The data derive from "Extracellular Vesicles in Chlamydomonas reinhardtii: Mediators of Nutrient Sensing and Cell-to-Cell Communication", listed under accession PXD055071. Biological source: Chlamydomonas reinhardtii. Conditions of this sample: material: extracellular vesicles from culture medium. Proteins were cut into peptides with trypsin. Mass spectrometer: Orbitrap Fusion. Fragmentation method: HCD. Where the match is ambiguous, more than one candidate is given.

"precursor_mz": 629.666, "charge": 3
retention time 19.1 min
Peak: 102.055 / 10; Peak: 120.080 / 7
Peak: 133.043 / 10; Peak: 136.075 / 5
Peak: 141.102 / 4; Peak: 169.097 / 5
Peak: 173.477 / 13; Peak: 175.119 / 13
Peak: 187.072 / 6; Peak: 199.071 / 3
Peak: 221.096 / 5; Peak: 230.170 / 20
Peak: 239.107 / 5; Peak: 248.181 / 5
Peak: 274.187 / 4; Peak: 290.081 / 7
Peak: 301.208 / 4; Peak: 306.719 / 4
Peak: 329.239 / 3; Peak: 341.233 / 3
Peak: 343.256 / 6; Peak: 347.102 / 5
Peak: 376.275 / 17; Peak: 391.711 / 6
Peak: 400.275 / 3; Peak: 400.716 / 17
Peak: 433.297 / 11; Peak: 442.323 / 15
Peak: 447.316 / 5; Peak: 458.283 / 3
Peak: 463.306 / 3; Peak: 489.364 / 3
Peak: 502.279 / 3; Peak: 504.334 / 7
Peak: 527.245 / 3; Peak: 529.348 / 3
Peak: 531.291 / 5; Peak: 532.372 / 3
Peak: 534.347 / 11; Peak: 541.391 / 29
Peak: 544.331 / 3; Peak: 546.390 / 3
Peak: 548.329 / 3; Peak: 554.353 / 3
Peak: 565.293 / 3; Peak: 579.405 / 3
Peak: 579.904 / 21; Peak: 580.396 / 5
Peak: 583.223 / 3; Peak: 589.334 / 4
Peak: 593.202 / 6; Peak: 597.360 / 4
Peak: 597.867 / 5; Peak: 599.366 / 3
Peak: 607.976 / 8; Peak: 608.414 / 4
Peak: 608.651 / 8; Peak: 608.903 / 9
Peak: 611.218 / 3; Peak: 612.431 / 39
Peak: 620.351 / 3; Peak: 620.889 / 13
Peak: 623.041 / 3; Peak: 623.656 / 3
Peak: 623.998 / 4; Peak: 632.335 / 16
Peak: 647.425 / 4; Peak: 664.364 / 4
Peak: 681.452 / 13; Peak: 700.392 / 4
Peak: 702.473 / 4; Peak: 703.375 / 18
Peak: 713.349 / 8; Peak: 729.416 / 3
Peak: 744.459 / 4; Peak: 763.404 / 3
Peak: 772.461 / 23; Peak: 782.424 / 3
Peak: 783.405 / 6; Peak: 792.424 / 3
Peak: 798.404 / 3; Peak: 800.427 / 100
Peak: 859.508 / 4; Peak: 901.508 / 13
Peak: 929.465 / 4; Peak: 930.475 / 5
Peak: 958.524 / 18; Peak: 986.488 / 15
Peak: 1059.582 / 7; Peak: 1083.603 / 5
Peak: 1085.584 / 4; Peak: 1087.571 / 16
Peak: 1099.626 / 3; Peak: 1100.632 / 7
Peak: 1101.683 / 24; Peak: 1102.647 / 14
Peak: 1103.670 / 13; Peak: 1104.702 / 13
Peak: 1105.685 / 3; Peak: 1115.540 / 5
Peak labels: 102.055 Imm-E | 133.043 Imm-C(cam) | 141.102 int(PA-CO) | 169.097 int(PA) | 175.119 y1 | 187.072 int(EG) | 230.170 whole tag | 274.187 y2 | 290.081 int(C[+57.0215]E) | 343.256 b1 | 347.102 int(C[+57.0215]EG) | 391.711 y7-H2O++ | 400.716 y7++ | 442.323 b2 | 527.245 int(PATQE) | 531.291 y4 | 541.391 b3 | 612.431 b4 | 623.656 prec-H2O+++ | 623.998 prec-NH3+++ | 632.335 y5 | 703.375 y6 | 772.461 b5 | 782.424 y7-H2O | 783.405 y7-NH3 | 800.427 y7 | 901.508 b6 | 929.465 y8 | 958.524 b7 | 986.488 y9 | 1087.571 b8 | 1115.540 y10
Proposed peptide: [+229.1629]-LVVAC[+57.0215]EGEPATQEVR
Confidence in the match: confident
Mods: a TMT 6/10/11-plex tag on the N-terminus and carbamidomethylation on C5; Chemical formula: C77[13C]4H136N21[15N]O27S; Calculated mass: 1885.9771 Da; Matched intensity: 52%; Bonds covered: 13 of 14; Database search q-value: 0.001; Observed mass: 1885.976 Da